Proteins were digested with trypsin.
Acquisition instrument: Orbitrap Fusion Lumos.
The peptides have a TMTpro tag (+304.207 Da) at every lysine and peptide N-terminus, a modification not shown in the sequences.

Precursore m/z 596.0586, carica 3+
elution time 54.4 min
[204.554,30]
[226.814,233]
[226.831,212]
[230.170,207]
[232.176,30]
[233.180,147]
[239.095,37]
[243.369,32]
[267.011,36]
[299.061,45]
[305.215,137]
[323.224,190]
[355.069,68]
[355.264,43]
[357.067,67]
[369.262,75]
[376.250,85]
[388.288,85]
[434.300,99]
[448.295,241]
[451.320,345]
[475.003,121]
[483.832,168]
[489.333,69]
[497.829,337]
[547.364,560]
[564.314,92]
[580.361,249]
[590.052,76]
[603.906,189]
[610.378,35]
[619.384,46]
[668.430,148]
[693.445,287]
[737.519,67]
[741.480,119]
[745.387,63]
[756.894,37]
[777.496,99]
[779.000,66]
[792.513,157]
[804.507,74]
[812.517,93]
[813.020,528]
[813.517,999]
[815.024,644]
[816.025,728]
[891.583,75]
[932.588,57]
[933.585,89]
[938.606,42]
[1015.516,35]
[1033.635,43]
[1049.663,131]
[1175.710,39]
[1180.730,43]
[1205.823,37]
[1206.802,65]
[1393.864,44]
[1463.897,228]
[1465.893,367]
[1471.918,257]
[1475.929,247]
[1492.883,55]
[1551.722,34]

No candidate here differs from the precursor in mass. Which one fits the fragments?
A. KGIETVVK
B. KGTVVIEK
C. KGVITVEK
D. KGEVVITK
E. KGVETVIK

KGTVVIEK, option B. Totals of matched b and y ions: 5 for A, 14 for B, 8 for C, 5 for D and 5 for E.

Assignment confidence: very high
Ions assigned:
451.320	y1 +K
580.361	y2 +E
693.445	y3 +I
792.513	y4 +V
891.583	y5 +V
1049.663	y7 +GT
737.519	b1 +K
369.262	b1++
448.295	b3++ +GT
497.829	b4++ +V
547.364	b5++ +V
1206.802	b6 +I
603.906	b6++
668.430	b7++ +E
590.052	precursor-H2O+++
305.215	tag ion